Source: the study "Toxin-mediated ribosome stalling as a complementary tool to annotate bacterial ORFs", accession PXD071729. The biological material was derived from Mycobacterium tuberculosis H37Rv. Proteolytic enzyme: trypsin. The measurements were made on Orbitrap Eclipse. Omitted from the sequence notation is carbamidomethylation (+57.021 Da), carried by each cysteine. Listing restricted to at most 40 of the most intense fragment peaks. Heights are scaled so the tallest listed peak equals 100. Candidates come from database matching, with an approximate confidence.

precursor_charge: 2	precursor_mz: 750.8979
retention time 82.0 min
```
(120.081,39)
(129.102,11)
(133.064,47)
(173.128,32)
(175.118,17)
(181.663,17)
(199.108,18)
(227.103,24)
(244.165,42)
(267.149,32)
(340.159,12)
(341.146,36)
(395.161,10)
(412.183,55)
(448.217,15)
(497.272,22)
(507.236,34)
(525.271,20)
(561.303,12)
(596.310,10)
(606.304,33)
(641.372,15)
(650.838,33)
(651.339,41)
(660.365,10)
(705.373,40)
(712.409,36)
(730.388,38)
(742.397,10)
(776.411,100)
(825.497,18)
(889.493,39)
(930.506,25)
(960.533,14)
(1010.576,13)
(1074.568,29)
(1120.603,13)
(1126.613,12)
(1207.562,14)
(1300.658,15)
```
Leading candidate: SIPENAIAVVGM[+15.9949]AGR (very strong)
Elemental formula: C63H109N19O21S
Calculated mass: 1499.7766 Da
Precursor error: +3.1 ppm
Bonds covered: 9 of 14
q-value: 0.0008
Protein match: Phenolphthiocerol/phthiocerol polyketide synthase subunit E (ppsE, P9WQE1)
Position in protein: 2-16
Measured neutral mass: 1499.781 Da
Peaks accounted for: [(776.411, "y8"), (412.183, "internal PENA"), (651.339, "y13++ iso1"), (705.373, "y7"), (889.493, "y9"), (341.146, "internal PEN"), (712.409, "y8-CH4SO"), (507.236, "y5"), (606.304, "y6"), (650.838, "y13++"), (173.128, "a2"), (1074.568, "y11"), (525.271, "internal PENAI"), (825.497, "y9-CH4SO"), (175.118, "y1"), (1300.658, "y13"), (641.372, "y7-CH4SO"), (960.533, "y10"), (1010.576, "y11-CH4SO")]